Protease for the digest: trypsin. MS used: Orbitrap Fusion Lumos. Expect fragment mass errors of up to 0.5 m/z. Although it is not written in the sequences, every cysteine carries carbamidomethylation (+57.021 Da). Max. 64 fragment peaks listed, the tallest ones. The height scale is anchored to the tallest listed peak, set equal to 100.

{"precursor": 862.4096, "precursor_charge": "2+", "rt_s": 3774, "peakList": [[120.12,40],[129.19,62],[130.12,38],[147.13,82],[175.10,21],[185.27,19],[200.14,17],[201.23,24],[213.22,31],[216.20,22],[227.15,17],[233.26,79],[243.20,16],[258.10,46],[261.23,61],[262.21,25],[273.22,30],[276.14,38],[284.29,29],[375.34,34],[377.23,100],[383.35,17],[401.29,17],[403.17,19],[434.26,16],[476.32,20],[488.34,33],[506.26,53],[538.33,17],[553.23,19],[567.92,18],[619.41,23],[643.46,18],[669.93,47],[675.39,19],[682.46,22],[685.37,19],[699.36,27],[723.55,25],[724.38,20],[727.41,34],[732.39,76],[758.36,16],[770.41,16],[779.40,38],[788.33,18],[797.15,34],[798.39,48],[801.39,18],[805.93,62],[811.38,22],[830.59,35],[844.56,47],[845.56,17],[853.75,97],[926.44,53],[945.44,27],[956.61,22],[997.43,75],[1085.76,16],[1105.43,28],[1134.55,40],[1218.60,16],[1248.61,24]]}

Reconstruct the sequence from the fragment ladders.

For precursor m/z 862.4096 and charge 2+: neutral mass 1722.805 Da.

From the C-terminus, the y series, with water plus one proton (19.018) as its origin:
y1 147.13: +128.11 = K/Q
y2 276.14: +129.01 = E
y3 377.23: +101.09 = T
y4 506.26: +129.03 = E
y5 619.41: +113.15 = L/I
y6 779.40: +159.99 = C(+57.02)
y7 926.44: +147.04 = F
y8 997.43: +70.99 = A
y9 1134.55: +137.12 = H
y10 1248.61: +114.06 = N
MH+ - last y ion: 475.20 = residues left unassigned

b ladder (N-terminus first), start = proton (1.007):
b2 261.23: +260.22 = a gap, perhaps E + M, or F + L/I, or L/I + M(+15.99), or P + Y
b3 375.34: +114.11 = N
b4 476.32: +100.98 = T
b6 727.41: +251.09 = a gap, perhaps H + N
b7 798.39: +70.98 = A
b8 945.44: +147.05 = F
b9 1105.43: +159.99 = C(+57.02)
b10 1218.60: +113.17 = L/I

Sequence with mass gaps: {260.22}NTNHAFCLETE(K/Q). Mass does not tell L from I, so L stands for either.

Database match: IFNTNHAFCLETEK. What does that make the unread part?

Gap 260.22 -> IF (260.152)
Calculated mass 1722.804 Da; observed 1722.805 Da.

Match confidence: 99%
Fragment annotation: {"Imm-F": 120.12, "y1-H2O": 129.19, "y1": 147.13, "a2": 233.26, "b2-H2O": 243.20, "b2": 261.23, "y2": 276.14, "b3": 375.34, "y3": 377.23, "b4": 476.32, "y4": 506.26, "b9++": 553.23, "y9++": 567.92, "y5": 619.41, "y11++": 675.39, "a6": 699.36, "b6": 727.41, "y12++": 732.39, "a7": 770.41, "y6": 779.40, "b7": 798.39, "y13++": 805.93, "precursor-H2O++": 853.75, "y7": 926.44, "b8": 945.44, "y8": 997.43, "b9": 1105.43, "y9": 1134.55, "b10": 1218.60, "y10": 1248.61}